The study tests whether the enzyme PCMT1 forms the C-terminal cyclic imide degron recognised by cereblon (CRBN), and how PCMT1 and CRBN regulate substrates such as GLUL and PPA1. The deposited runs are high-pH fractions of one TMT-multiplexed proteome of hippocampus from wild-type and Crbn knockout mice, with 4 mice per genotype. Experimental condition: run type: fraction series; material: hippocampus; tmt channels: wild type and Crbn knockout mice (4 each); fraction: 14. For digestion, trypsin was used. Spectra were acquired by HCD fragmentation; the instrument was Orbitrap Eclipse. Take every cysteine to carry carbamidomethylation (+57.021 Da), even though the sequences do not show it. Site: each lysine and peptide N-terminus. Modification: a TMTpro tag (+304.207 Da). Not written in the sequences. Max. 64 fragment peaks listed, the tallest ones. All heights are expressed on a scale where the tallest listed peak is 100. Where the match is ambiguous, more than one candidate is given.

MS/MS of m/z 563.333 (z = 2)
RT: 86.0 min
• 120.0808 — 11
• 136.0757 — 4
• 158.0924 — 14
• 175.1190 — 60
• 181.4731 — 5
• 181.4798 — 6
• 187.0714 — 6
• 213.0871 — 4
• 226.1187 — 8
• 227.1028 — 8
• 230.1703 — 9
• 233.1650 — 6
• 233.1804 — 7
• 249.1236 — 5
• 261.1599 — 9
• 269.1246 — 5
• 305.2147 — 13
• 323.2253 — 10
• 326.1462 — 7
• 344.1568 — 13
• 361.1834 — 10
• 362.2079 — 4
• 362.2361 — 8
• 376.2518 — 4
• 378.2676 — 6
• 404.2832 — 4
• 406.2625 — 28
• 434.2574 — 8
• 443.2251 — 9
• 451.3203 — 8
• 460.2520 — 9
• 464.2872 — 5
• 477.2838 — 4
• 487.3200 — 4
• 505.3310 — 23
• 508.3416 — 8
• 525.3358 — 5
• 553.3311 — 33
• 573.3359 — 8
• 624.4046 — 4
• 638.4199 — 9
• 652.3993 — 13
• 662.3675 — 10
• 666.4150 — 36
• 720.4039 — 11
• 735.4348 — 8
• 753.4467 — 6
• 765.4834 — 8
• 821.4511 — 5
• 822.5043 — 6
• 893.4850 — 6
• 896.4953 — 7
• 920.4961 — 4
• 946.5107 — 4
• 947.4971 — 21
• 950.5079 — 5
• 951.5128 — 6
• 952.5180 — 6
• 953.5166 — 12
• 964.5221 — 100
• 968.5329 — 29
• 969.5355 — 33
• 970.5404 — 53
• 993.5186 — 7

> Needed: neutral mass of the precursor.
Take the m/z, subtract 1.00728, multiply what remains by 2, and you get 1124.651 Da.

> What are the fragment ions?
immonium F at 120.0808 | y1-NH3 at 158.0924 | y1 at 175.1190 | cleaved tag at 305.2147 | y3-NH3 at 344.1568 | y3 at 361.1834 | a1 at 378.2676 | b1 at 406.2625 | y4-NH3 at 443.2251 | y4 at 460.2520 | a2 at 525.3358 | b2 at 553.3311 | y5 at 573.3359 | a3 at 638.4199 | b3 at 666.4150 | y6 at 720.4039 | b4 at 765.4834 | b5 at 822.5043

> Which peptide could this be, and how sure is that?
TFLVGER
How sure: very high, 99%

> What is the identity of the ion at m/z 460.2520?
m/z 460.2520 corresponds to y4, i.e. the last 4 residues (VGER), charge 1+.

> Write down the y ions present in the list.
y1, y3, y4, y5 and y6.